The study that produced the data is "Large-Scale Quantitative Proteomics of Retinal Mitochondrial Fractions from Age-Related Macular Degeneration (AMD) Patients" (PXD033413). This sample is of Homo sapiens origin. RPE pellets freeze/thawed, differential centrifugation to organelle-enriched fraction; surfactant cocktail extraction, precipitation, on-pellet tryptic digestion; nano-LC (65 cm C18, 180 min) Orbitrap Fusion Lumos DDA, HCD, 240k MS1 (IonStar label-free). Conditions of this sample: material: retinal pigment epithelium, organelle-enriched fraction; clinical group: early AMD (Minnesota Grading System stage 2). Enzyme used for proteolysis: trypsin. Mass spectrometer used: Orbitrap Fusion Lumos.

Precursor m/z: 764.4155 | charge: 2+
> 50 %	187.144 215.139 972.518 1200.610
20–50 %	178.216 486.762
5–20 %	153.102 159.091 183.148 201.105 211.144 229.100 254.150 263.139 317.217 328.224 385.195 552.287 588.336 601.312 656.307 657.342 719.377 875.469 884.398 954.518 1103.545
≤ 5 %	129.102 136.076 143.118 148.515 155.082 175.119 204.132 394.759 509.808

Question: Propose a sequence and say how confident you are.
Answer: TLLPMPGVMVGDIGK, 0.99

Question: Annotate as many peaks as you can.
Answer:
- y1-18, 129.102
- internal PG, 155.082
- internal LP-28, 183.148
- a2, 187.144
- internal PM-28, 201.105
- y2, 204.132
- internal LP, 211.144
- b2, 215.139
- internal PM, 229.100
- internal PGV, 254.150
- y3, 317.217
- b3, 328.224
- y10^2, 486.762
- y11^2, 552.287
- y6, 588.336
- y13^2, 657.342
- y7, 719.377
- y9, 875.469
- y10-18, 954.518
- y10, 972.518
- y11, 1103.545
- y12, 1200.610

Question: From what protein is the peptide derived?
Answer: Peroxisomal acyl-coenzyme A oxidase 3 (ACOX3, O15254), residues 235 to 249.

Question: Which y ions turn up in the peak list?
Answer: y2, y3, y6, y7, y9, y10, y11, y12 and y13.